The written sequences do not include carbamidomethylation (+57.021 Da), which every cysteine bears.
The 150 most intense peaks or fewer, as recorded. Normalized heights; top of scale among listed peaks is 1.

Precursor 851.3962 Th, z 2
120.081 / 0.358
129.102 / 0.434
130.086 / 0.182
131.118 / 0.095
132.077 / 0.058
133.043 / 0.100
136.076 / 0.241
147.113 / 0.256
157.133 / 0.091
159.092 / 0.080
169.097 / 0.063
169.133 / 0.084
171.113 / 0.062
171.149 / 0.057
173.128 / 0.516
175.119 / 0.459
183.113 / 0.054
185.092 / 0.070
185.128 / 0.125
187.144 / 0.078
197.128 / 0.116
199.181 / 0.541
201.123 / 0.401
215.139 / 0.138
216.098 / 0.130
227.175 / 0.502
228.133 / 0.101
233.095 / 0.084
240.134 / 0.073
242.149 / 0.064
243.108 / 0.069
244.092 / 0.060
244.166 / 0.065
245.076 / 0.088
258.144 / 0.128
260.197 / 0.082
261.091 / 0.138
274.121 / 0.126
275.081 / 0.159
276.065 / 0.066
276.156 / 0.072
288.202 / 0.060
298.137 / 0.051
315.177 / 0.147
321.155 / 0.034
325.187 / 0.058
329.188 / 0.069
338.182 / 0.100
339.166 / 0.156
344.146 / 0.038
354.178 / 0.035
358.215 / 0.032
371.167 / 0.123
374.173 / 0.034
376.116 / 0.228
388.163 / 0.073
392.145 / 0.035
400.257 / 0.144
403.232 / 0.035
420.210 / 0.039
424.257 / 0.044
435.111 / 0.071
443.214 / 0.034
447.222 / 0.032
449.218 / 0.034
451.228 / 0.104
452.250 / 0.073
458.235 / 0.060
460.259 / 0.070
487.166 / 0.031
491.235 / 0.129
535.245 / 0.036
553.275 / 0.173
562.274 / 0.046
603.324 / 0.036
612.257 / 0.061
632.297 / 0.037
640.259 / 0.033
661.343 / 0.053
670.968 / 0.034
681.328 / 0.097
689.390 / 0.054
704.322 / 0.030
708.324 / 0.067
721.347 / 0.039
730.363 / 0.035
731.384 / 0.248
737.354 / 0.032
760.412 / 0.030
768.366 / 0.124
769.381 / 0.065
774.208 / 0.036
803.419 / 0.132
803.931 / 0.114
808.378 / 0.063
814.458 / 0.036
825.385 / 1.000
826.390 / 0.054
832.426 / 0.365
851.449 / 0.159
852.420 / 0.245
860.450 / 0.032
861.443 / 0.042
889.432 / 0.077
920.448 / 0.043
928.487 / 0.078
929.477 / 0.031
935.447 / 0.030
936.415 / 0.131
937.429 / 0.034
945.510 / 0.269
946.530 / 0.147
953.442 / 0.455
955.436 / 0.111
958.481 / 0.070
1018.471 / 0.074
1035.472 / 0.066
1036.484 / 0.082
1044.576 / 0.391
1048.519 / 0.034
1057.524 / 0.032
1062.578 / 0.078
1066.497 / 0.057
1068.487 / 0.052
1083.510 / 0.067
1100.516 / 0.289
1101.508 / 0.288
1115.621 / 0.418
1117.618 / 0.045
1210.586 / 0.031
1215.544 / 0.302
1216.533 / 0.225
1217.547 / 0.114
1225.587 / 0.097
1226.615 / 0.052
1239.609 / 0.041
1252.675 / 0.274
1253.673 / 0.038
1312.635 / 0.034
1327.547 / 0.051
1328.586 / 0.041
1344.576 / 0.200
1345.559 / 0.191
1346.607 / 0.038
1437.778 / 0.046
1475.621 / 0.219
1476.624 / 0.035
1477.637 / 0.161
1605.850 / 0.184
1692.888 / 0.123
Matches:
1. LLMEDFQGSQSQYR (0.99)
Intensity explained: 32%
Bond coverage: 11 of 13
Observed mass: 1700.778 Da
Annotation: 175.119 [y1], 338.182 [y2], 553.275 [y4], 681.328 [y5], 768.366 [y6], 825.385 [y7], 953.442 [y8], 1100.516 [y9], 1215.544 [y10], 1344.576 [y11], 1475.621 [y12], 227.175 [b2], 358.215 [b3], 321.155 [y2-NH3], 449.218 [y3-NH3], 935.447 [y8-H2O], 936.415 [y8-NH3], 1327.547 [y11-NH3], 1346.607 [b12-H2O], 199.181 [a2], 374.173 [int. LME], 376.116 [int. MED], 392.145 [int. EDF], 120.081 [imm(F)], 136.076 [imm(Y)], 826.390 [y7 iso1], 1476.624 [y12 iso1]

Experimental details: The origin of the sample is Schistosoma mansoni. Experimental condition: material: male head; time: adult, 45 days after mouse infection; sex: male. Peptides were generated by digestion with trypsin.